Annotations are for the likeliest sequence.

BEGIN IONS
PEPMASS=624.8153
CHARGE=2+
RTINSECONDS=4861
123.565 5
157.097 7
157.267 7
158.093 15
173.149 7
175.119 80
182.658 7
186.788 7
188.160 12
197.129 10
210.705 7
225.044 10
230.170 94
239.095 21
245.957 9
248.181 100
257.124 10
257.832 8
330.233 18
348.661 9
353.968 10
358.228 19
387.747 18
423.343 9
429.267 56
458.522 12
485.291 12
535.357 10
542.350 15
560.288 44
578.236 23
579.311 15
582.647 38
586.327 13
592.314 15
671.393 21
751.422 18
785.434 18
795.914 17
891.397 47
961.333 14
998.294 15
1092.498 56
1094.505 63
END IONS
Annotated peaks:
- tag ion, 230.170
- y1, 175.119
- b2, 429.267
- y7, 891.397
- y4, 578.236
- b4, 671.393
- b1, 358.228
- b5, 785.434
- a1, 330.233
- y1-NH3, 158.093
- b3, 542.350
Sequences that fit:
1. [+229.1629]-QAIENC[+57.0215]ER (confidence 99%)
Modified residues: a TMT 6/10/11-plex tag on the N-terminus and carbamidomethylation on C6
Molecular formula: C47[13C]4H86N15[15N]O18S
Theoretical neutral mass: 1247.6131 Da
Bond coverage: 6 of 7
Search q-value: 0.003
Protein match: ZZ-type zinc finger-containing protein 3 (ZZZ3, Q8IYH5)
Residues: 99-106
Organism: Homo sapiens
Order not shown by the fragments: C6-E7

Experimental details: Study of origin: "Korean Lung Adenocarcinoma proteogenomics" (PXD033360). The sample under study is from Homo sapiens. The sample: material: lung tissue; clinical group: never-smoker lung adenocarcinoma without EGFR or ALK alteration; extract: tryptic peptides, high-pH reversed-phase fraction, global proteome; fraction: 11. Enzyme used for proteolysis: trypsin. Peptides were fragmented with HCD and the spectra were recorded on Q Exactive.